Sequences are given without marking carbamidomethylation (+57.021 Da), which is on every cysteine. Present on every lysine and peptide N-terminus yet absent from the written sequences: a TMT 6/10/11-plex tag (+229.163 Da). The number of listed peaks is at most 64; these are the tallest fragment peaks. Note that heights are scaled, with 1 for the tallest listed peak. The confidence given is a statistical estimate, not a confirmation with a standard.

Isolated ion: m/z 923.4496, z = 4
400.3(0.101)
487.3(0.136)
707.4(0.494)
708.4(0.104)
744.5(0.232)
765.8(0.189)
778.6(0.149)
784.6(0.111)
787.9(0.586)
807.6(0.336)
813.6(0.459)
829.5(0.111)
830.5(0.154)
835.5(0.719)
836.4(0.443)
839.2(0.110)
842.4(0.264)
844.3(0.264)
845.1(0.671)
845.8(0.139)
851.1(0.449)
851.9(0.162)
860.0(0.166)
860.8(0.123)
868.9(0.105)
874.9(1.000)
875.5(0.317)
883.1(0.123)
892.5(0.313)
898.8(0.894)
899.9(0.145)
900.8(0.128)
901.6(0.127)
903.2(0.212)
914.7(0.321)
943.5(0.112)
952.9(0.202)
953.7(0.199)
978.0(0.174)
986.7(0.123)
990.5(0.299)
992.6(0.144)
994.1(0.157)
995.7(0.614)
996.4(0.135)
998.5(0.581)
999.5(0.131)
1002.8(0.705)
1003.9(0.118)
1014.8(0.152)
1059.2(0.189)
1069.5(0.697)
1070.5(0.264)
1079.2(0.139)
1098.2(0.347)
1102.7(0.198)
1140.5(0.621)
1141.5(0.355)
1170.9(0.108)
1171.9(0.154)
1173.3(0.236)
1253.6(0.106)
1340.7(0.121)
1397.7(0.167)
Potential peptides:
1) TMVNISDQTMHSIPTSPSHGSIAAYQGYSPQR | very high, 99%
Mods: only the fixed ones; Theoretical neutral mass: 3689.7769 Da; Intensity explained: 67%; Backbone bonds with an ion: 19 of 31; Species: Homo sapiens; Measured neutral mass: 3689.769 Da
Peak labels: y(3) at 400.3; y(4) at 487.3; y(6) at 707.4; y(6) isotope at 708.4; b(11)(2+) at 744.5; b(12)(2+) at 787.9; b(21)(3+) at 813.6; y(7) at 835.5; y(7) isotope at 836.4; b(22)(3+) or y(16)-18(2+) at 851.1; y(16)(2+) at 860.0; b(23)(3+) at 874.9; b(6) at 875.5; b(24)(3+) at 898.8; b(15)(2+) at 943.5; b(16)-18(2+) at 978.0; b(7) at 990.5; b(26)(3+) at 995.7; y(8) at 998.5; y(8) isotope at 999.5; y(19)(2+) at 1002.8; b(27)(3+) at 1014.8; y(20)(2+) at 1059.2; y(9) at 1069.5; y(9) isotope at 1070.5; b(18)(2+) at 1079.2; b(29)(3+) at 1098.2; y(21)(2+) at 1102.7; y(10) at 1140.5; y(10) isotope at 1141.5; y(11) at 1253.6; y(12) at 1340.7; y(13) at 1397.7

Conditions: The sample originates from Homo sapiens. Digestion protease: trypsin. The instrument in this experiment was Orbitrap Fusion; ions were fragmented by CID. Fragments were measured at unit resolution, so match them within 0.5 m/z.